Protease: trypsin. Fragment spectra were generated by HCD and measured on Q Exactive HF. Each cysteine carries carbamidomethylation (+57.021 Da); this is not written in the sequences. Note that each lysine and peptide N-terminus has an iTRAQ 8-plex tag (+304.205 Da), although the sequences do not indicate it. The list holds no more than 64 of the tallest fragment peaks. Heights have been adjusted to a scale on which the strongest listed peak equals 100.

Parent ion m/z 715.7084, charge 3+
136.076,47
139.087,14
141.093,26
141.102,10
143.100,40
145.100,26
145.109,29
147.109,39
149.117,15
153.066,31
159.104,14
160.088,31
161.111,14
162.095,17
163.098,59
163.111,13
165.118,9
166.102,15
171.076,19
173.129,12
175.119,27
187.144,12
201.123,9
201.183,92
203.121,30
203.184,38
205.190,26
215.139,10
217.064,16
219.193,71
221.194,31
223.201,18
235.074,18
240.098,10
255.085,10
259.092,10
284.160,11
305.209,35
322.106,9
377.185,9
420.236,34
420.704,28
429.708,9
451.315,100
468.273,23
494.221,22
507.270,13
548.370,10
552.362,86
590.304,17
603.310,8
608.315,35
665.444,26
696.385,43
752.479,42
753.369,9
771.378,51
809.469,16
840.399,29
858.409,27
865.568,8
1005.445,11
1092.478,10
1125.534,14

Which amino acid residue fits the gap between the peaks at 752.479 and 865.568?
Measured gap 113.089 versus residue mass 113.084: a match to leucine or isoleucine (L/I).

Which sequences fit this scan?
DSTYSM(ox)SSTLSLTK
Probability correct: 99%
Other possibilities: nothing close

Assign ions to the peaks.
ion	m/z
Imm-Y	136.076
cleaved tag	305.209
SM(ox)S internal	322.106
b1	420.236
y1	451.315
b2	507.270
y2	552.362
b3-H2O	590.304
b3	608.315
y3	665.444
y4	752.479
b4-H2O	753.369
b4	771.378
b5-H2O	840.399
b5	858.409
y5	865.568
b6	1005.445
b7	1092.478

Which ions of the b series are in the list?
b1, b2, b3, b4, b5, b6 and b7.

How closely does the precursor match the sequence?
Error -4.6 ppm vs. calculated m/z 715.7117.

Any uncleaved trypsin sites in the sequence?
Count: 0.

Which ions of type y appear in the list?
y1, y2, y3, y4 and y5.